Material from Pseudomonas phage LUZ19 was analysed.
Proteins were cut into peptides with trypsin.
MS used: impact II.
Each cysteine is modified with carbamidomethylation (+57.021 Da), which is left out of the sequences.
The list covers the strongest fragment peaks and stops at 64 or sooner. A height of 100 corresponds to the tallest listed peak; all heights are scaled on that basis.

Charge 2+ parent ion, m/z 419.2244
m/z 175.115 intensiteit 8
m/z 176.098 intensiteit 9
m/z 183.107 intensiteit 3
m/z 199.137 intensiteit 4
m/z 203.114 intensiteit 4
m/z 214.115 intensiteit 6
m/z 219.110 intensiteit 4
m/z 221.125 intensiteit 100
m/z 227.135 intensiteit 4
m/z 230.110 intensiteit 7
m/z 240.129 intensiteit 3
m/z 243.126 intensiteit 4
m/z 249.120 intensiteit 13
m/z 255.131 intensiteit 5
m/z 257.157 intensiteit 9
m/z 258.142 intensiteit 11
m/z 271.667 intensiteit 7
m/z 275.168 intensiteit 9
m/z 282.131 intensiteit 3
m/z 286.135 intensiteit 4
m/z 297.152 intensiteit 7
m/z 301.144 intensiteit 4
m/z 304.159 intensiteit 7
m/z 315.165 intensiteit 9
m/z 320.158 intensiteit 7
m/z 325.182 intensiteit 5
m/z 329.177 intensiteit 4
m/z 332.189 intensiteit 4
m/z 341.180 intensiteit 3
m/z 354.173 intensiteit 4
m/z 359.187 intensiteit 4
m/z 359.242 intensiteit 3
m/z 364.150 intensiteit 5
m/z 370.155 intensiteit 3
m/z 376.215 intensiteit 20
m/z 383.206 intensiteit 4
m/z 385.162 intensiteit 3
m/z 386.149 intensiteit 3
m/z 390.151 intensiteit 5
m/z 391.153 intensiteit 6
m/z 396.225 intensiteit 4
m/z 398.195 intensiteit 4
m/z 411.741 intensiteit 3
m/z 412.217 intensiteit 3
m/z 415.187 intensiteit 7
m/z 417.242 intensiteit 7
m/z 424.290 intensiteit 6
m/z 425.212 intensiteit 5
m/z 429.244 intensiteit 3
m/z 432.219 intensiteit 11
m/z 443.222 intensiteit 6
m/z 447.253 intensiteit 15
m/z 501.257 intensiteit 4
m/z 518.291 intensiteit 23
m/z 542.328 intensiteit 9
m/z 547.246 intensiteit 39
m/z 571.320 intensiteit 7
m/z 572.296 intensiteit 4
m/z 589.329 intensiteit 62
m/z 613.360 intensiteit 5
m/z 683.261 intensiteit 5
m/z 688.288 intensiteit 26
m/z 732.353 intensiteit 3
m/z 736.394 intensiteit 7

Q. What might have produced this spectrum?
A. TFAAATQK
Match confidence: 99%

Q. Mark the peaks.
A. 275.168 y2 | 376.215 y3 | 447.253 y4 | 518.291 y5 | 589.329 y6 | 736.394 y7 | 249.120 b2 | 320.158 b3 | 257.157 y2-H2O | 258.142 y2-NH3 | 359.187 y3-NH3 | 429.244 y4-H2O | 501.257 y5-NH3 | 571.320 y6-H2O | 572.296 y6-NH3 | 221.125 a2 | 214.115 int(AAA) | 219.110 int(FA) | 230.110 int(TQ) | 315.165 int(AAAT)

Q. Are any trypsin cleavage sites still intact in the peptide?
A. None present.

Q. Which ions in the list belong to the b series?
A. b2 and b3.